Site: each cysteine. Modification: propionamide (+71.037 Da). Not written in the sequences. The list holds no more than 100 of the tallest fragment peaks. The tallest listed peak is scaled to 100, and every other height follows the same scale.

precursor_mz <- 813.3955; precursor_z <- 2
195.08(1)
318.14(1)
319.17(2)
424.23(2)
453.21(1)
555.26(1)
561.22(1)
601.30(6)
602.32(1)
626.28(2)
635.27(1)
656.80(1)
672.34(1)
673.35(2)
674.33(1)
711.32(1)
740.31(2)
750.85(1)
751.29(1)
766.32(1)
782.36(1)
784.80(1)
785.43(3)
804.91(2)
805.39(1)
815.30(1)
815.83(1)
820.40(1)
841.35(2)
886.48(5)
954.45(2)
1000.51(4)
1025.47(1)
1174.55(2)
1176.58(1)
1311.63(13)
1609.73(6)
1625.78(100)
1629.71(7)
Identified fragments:
| m/z | ion |
|---|---|
| 319.17 | y3 |
| 601.30 | y6 |
| 672.34 | y7 |
| 785.43 | y8 |
| 886.48 | y9 |
| 1000.51 | y10 |
| 1174.55 | y11 |
| 1311.63 | y12 |
| 626.28 | b5 |
| 740.31 | b6 |
| 841.35 | b7 |
| 954.45 | b8 |
| 1025.47 | b9 |
| 1625.78 | prec |
Match: SNIHCNTIAPNAGSR
How sure: confident, 99%
Competing matches: n/a
Mods: only the fixed ones; Elemental formula: C65H108N24O23S; Precursor error: +1.5 ppm; Explained intensity: 78%; Cleavages seen: 8 of 14; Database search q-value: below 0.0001; Protein's organism: Homo sapiens; Observed mass: 1624.776 Da; Residues whose order the peaks leave open: S1-I3, P10-A12, G13-R15

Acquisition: Sample organism: Homo sapiens. The sample: material: cerebral cortex; clinical group: chronic traumatic encephalopathy; extract: sarkosyl-insoluble fraction. Peptides were generated by digestion with trypsin. Instrument = timsTOF Pro.